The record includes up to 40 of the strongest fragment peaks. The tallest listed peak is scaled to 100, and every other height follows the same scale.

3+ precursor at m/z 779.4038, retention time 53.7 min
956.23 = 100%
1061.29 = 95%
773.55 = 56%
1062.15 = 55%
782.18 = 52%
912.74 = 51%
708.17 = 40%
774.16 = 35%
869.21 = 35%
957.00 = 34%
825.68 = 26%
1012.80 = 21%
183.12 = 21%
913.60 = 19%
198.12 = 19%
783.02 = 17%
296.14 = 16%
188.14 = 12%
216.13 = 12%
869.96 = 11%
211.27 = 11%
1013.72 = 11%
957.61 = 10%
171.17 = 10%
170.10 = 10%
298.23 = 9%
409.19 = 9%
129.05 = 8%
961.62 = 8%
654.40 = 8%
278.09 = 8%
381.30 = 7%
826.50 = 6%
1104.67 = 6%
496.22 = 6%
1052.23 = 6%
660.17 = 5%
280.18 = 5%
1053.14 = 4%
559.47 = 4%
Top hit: QSPLSSSSPFSNRPPLPPTPSR (99%)
Elemental formula: C102H162N30O33
Theoretical neutral mass: 2335.1921 Da
Share of listed intensity explained: 67%
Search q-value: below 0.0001
Protein match: WAS/WASL-interacting protein family member 1 (WIPF1, O43516)
Location: 237-258
Protein's organism: Homo sapiens
Observed mass: 2335.190 Da
Fragment ions:
a2	188.14
b2-H2O	198.12
b2	216.13
b3-NH3	296.14
b4-NH3	409.19
b5-NH3	496.22
y10^2+	559.47
y6	654.40
y12^2+	660.17
y20^3+	708.17
prec-H2O^3+	773.55
y14^2+	782.18
y15^2+	825.68
y16^2+	869.21
y17^2+	912.74
y18^2+	956.23
y9	961.62
y19^2+	1012.80
y20-H2O^2+	1052.23
y20^2+	1061.29
y21^2+	1104.67

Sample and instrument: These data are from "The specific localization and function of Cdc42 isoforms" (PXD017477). The sample was sourced from Homo sapiens. Sample conditions: strain: HEK; material: cell lysate; extract: GFP-Trap immunoprecipitation, on-bead trypsin/LysC digest; time: 2 days after transfection. Digestion was done with trypsin. These are HCD spectra acquired on Orbitrap Fusion. Expect fragment mass errors of up to 0.5 m/z.